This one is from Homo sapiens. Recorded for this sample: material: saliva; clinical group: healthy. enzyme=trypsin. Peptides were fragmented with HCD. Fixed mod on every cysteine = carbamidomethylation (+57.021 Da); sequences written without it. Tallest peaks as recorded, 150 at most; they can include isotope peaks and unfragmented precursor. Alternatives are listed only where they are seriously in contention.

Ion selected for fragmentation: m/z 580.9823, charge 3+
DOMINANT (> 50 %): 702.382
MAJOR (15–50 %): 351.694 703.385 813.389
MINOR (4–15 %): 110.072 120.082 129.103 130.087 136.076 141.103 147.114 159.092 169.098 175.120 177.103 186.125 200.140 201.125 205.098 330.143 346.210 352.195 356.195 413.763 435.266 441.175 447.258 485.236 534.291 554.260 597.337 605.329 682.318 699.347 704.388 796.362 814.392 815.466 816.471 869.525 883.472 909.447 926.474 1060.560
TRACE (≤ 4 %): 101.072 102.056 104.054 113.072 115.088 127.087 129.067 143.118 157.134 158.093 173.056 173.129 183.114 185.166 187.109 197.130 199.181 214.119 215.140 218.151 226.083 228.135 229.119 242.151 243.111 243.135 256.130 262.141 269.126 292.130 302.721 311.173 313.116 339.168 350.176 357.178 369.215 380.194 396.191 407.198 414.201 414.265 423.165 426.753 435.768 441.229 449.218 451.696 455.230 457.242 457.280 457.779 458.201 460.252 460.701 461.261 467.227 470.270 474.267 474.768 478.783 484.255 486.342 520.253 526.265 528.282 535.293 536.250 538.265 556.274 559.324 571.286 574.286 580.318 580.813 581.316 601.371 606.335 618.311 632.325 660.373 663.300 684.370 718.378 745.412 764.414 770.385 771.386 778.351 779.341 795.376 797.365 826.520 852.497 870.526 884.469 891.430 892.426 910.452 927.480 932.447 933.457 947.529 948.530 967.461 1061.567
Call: DGR[+0.9840]GALQNIIPASTGAAK
Estimated confidence: 0.90
Competing matches: DGRGALQ[+0.9840]NIIPASTGAAK, probability 0.10
The doubt is over which residue is modified.
Mods: citrullination on R3 | Monoisotopic mass: 1739.9166 Da | Explained intensity: 59% | Cleavages seen: 14 of 17 | Species: Homo sapiens | Order not shown by the fragments: D1-G2, G4-A5, G15-A16
Labelled peaks, assuming the first: 702.382 y8, 703.385 y8 isotope, 351.694 y8 2+, 813.389 b8, 815.466 y9, 796.362 b8-NH3, 534.291 y6, 926.474 b9, 147.114 y1, 909.447 b9-NH3, 605.329 y7, 129.103 y1-H2O, 554.260 b6-NH3, 814.392 b8 isotope, 330.143 b3, 704.388 y8 2nd isotope, 816.471 y9 isotope, 356.195 internal LQN, 169.098 internal PA, 441.175 b5-NH3, 141.103 internal PA-CO, 352.195 y8 2+ isotope, 201.125 y2-NH3, 130.087 y1-NH3, 200.140 y2-H2O, 699.347 b7, 485.236 internal PASTGA, 447.258 y5, 682.318 b7-NH3, 346.210 y4, 797.365 b8-NH3 isotope, 458.201 b5, 684.370 y8-H2O, 101.072 Imm-Q, 571.286 b6, 910.452 b9-NH3 isotope, 242.151 internal LQ, 256.130 internal PAS, 243.111 internal QN, 350.176 b7 2+, 218.151 y2, 407.198 b8 2+, 228.135 internal NI, 927.480 b9 isotope, 535.293 y6 isotope, 357.178 internal PAST, 129.067 internal GA, 795.376 b8-H2O, 173.056 b2, 313.116 b3-NH3, 606.335 y7 isotope, 414.201 internal PASTG, 455.230 b9-NH3 2+, 369.215 internal IPAS